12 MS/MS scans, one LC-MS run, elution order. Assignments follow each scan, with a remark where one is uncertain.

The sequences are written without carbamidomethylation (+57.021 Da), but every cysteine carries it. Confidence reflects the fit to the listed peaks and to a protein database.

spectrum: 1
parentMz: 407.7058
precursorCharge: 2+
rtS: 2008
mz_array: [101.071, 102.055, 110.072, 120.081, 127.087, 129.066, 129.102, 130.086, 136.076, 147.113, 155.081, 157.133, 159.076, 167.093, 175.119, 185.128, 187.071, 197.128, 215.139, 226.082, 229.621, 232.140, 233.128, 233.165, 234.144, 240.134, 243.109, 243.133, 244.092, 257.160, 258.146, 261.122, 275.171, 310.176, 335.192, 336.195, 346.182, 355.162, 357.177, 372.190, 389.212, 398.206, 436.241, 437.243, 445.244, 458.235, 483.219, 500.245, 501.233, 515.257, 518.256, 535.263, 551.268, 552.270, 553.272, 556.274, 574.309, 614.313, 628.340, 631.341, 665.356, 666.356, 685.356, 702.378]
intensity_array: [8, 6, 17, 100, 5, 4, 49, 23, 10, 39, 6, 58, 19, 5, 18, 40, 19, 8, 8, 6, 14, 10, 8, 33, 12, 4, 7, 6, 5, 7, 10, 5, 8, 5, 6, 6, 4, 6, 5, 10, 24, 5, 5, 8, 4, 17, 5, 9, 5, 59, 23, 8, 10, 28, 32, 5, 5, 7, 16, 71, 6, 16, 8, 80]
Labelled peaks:
  175.12 y1
  232.14 y2
  458.24 y4
  229.62 y4²⁺
  515.26 y5
  628.34 y6
  187.07 b2
  357.18 b4
  159.08 a2
  102.06 imm. E
Best match: DALGPEGR, medium

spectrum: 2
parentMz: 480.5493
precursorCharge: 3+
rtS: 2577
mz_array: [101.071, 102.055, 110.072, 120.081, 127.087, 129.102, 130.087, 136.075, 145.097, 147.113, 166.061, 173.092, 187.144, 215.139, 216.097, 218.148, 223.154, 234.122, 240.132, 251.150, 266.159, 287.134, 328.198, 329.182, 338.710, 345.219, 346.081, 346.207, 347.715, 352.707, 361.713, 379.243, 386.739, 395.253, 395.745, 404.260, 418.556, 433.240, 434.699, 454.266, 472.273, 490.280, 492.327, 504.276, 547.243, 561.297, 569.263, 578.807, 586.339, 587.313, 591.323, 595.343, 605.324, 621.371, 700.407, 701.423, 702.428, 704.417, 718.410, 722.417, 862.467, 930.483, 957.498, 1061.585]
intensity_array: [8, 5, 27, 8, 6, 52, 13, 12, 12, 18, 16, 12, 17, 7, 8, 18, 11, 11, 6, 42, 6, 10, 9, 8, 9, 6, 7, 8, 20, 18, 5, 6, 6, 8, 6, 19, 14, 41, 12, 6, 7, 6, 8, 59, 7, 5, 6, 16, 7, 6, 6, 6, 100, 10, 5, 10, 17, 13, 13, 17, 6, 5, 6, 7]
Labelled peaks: nothing assigned
Best match: no peptide assigned
Part of the spectrum fits: LHKLETLTASQAK, charge 3, m/z 480.61; its peaks: y1 147.11, y2 218.15, b2 251.15, y3 346.21, b3 379.24, y4 433.24, b4 492.33, y5 504.28, y6 605.32, b5 621.37, y7 718.41, b6 722.42, y10 1061.59

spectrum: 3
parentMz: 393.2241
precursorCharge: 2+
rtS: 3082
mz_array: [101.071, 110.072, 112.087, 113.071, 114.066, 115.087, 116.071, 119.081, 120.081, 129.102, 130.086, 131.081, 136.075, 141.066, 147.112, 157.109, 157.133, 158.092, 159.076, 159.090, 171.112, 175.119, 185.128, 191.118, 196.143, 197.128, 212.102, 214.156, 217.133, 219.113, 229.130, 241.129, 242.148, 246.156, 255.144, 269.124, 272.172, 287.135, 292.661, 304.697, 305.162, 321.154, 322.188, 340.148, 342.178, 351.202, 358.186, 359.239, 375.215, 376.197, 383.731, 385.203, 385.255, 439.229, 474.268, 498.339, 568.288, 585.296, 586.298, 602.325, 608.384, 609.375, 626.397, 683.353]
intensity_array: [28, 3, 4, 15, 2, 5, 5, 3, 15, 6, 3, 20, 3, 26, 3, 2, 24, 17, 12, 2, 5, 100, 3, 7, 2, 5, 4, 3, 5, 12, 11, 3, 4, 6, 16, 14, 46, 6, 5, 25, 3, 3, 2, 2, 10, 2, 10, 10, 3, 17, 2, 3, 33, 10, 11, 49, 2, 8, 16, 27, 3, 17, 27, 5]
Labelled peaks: nothing assigned
Best match: no confident match

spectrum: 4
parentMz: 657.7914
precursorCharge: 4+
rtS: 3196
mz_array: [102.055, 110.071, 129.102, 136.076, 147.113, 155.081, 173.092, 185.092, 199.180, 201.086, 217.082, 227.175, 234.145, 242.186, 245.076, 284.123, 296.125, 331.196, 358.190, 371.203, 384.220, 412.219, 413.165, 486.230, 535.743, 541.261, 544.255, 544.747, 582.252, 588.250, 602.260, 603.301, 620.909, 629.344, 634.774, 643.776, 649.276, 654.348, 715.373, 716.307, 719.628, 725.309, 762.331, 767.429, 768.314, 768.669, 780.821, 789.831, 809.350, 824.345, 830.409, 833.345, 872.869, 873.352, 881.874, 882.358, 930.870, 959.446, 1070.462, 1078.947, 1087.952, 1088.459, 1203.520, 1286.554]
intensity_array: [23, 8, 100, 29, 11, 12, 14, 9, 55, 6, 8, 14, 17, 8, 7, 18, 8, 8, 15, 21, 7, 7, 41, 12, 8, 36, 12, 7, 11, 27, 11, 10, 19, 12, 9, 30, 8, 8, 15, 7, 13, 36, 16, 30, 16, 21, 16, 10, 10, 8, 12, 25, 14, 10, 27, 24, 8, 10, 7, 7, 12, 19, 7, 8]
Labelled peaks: nothing assigned
Best match: no confident match

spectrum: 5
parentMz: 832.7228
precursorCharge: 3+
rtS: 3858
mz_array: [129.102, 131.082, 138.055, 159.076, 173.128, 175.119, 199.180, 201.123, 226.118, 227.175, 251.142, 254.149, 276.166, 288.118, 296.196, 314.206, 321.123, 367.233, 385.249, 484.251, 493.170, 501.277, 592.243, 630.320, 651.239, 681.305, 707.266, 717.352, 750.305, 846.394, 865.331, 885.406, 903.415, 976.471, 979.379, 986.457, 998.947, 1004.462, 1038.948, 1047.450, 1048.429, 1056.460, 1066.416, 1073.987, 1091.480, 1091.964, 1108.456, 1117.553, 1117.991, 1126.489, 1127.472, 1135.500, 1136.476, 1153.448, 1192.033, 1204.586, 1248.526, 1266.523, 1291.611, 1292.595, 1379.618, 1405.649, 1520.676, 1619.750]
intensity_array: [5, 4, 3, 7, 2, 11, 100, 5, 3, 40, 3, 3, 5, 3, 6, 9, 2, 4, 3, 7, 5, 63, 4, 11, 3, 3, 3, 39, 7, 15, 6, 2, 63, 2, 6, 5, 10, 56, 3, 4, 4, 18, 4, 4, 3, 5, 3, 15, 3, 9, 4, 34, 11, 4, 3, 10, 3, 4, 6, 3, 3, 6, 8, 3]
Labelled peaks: nothing assigned
Best match: unidentified

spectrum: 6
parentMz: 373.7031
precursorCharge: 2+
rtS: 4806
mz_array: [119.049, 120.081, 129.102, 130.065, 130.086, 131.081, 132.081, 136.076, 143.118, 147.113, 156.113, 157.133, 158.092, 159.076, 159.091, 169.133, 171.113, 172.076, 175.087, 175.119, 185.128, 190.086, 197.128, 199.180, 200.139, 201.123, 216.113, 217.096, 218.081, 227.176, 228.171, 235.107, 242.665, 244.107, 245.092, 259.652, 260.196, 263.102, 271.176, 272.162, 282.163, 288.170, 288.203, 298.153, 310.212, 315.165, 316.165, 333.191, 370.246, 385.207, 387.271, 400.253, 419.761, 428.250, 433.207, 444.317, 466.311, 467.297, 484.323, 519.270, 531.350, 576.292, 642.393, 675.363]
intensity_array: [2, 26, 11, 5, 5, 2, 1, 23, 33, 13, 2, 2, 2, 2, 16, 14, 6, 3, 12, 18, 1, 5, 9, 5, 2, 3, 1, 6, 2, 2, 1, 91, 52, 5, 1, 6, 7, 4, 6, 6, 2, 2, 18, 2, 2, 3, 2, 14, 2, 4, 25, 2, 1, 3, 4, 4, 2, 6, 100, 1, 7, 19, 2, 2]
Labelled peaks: nothing assigned
Best match: unidentified

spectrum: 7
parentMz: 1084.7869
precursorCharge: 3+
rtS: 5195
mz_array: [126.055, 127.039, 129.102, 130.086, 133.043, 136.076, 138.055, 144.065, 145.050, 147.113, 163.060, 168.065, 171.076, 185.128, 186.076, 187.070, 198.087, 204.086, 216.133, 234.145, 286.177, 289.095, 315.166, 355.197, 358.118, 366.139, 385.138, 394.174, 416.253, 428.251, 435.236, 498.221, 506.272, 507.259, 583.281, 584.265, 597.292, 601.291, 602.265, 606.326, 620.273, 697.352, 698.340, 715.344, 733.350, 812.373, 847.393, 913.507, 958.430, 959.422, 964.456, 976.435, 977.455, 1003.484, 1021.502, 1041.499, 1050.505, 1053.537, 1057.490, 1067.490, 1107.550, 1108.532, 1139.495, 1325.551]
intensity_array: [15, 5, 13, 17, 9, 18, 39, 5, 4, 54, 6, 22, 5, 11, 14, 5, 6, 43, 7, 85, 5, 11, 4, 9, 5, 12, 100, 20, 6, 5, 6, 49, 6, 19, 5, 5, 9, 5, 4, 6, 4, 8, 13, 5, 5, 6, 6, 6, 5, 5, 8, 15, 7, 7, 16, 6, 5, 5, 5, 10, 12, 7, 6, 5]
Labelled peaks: nothing assigned
Best match: unassigned

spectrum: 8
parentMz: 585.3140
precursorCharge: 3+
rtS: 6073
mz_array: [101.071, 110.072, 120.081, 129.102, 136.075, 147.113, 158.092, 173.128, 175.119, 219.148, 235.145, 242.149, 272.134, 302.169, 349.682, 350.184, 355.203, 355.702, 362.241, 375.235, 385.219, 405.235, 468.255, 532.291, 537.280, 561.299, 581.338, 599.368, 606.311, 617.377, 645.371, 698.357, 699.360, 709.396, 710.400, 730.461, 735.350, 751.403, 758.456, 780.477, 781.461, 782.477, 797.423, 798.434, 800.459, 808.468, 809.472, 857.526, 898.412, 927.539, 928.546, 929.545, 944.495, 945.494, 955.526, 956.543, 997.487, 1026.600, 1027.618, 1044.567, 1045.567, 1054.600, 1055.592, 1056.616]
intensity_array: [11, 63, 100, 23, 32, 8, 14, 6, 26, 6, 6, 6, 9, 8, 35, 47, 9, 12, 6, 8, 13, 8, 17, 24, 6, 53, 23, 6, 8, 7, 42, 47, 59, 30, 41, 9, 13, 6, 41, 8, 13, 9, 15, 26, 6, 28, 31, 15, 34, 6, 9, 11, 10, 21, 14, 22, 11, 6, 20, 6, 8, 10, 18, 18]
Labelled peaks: nothing assigned
Best match: no peptide assigned

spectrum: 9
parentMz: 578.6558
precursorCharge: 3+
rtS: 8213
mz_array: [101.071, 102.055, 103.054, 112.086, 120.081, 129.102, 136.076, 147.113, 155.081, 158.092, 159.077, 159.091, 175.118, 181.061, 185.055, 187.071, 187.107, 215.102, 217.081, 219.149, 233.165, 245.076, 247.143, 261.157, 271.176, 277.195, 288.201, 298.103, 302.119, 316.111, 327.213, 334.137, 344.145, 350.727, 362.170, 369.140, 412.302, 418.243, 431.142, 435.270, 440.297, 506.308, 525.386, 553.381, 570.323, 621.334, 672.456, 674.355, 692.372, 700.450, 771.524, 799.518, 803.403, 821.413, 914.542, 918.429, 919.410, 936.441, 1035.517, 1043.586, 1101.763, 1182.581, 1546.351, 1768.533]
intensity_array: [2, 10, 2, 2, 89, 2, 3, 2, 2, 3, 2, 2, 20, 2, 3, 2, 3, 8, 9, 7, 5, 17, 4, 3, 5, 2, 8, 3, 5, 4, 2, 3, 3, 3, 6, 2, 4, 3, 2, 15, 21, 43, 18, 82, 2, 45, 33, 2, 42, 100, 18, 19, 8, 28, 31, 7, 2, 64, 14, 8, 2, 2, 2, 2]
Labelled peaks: nothing assigned
Best match: not identified

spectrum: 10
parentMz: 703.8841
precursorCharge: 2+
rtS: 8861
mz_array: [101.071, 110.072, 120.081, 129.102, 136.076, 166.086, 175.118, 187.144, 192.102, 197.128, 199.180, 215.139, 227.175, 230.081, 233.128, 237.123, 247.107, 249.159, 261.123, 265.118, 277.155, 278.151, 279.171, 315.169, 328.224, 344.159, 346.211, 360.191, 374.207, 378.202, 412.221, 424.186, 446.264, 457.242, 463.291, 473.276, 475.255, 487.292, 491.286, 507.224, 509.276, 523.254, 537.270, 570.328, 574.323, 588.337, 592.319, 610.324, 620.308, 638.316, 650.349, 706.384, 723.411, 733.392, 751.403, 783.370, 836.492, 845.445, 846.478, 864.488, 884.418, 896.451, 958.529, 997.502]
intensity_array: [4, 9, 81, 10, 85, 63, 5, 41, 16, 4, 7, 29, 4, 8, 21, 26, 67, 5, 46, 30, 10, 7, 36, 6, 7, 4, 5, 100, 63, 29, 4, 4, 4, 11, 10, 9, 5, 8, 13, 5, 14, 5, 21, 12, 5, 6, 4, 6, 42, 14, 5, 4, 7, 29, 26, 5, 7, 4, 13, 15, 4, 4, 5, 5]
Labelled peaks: nothing assigned
Best match: no peptide assigned

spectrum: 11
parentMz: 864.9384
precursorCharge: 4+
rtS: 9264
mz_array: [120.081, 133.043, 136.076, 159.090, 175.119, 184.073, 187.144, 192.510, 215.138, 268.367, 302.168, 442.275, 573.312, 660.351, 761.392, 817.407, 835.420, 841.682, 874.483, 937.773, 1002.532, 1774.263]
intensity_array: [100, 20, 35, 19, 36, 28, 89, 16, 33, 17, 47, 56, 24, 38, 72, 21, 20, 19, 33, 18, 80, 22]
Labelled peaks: nothing assigned
Best match: none found

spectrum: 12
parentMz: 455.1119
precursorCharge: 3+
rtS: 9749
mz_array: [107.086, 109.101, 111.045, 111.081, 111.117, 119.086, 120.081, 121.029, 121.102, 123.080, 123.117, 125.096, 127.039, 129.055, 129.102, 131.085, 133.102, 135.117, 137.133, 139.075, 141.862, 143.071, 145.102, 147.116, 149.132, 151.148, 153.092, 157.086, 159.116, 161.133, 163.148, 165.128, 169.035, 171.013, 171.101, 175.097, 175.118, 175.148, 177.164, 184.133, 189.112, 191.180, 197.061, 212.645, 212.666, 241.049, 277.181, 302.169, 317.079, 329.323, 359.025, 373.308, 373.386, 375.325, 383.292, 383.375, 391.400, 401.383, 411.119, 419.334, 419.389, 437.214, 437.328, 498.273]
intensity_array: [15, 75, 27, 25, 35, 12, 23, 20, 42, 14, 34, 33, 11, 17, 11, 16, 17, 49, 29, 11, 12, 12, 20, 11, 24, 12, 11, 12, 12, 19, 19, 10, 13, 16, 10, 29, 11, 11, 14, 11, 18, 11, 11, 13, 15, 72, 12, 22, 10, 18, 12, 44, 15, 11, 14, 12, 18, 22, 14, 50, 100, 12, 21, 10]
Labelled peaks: nothing assigned
Best match: unidentified

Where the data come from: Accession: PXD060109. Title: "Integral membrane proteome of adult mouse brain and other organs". This sample is of Mus musculus origin. Experimental condition: genotype: wild type; material: intestine; extract: integral membrane fraction (carbonate-extracted); time: adult. enzyme=trypsin.